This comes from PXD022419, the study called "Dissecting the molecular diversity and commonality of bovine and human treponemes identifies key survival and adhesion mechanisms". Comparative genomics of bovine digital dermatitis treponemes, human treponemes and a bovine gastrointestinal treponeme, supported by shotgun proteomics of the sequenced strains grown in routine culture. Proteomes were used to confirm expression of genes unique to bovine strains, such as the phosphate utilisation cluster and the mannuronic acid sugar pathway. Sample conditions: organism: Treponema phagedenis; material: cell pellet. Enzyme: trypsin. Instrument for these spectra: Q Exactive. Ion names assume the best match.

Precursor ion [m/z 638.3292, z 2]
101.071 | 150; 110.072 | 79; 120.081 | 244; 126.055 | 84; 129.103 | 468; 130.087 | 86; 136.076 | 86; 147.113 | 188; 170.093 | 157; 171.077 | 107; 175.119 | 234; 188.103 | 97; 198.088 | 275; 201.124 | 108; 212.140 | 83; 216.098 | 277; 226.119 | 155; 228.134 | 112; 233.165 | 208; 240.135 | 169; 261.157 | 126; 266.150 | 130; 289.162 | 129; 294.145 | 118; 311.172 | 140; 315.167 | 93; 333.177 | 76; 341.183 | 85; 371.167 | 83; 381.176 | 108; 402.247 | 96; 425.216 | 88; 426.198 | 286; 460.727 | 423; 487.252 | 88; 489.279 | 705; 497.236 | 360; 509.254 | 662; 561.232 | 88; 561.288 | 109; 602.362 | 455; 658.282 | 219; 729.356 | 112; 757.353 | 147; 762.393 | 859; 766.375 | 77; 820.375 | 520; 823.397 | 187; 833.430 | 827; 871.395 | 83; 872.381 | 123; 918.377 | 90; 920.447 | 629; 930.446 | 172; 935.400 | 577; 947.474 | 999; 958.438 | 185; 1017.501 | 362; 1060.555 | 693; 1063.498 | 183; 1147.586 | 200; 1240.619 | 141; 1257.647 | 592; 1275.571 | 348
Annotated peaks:
mz,ion
175.119,y1
289.162,y2
402.247,y3
489.279,y4
602.362,y5
762.393,y6
833.430,y7
947.474,y8
1060.555,y9
1147.586,y10
216.098,b2
930.446,y8-17
198.088,b2-18
311.172,b3-18
425.216,b4-18
426.198,b4-17
497.236,b5-17
101.071,a1
188.103,a2
201.124,int. SL
228.134,int. LN
315.167,int. SLN
Proposed peptides:
- QSLNAC[Carbamidomethyl]ISLNR 0.99
Formula: C51H90N18O18S
Theoretical neutral mass: 1274.6401 Da
Precursor mass error: +2.9 ppm
Backbone bonds with an ion: 10 of 10
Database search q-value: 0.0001
Order taken from the database: none